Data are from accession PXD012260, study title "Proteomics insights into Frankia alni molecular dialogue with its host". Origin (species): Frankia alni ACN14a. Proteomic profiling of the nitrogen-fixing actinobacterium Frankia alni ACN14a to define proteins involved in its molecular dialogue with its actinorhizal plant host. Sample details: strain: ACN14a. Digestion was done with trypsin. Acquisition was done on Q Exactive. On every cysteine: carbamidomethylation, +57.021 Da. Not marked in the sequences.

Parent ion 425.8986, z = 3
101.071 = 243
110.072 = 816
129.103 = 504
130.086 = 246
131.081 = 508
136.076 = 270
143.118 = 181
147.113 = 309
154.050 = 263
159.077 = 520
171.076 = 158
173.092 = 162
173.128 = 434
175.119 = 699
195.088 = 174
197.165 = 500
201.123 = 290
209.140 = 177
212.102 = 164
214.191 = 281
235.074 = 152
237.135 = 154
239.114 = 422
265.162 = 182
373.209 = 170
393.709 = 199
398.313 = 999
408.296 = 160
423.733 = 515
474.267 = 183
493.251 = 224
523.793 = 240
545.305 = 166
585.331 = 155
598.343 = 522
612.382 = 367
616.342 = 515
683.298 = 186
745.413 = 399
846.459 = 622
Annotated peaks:
- 175.119: y1 +R
- 598.343: y5
- 745.413: y6 +F
- 373.209: y6(2+)
- 846.459: y7 +T
- 423.733: y7(2+)
- 523.793: y9(2+) +TV
- 159.077: b2 +AS
- 212.102: b3-18
- 131.081: a2
- 110.072: H immonium
Proposed peptide: ASATVTFGTHKR 0.99
Precursor mass error: +0.7 ppm; Intensity explained: 39%; Cleavages seen: 6 of 11; Protein: Bifunctional NAD(P)H-hydrate repair enzyme (nnrD, Q0RRN2); Order not shown by the fragments: A1-S2, T4-V5, G8-K11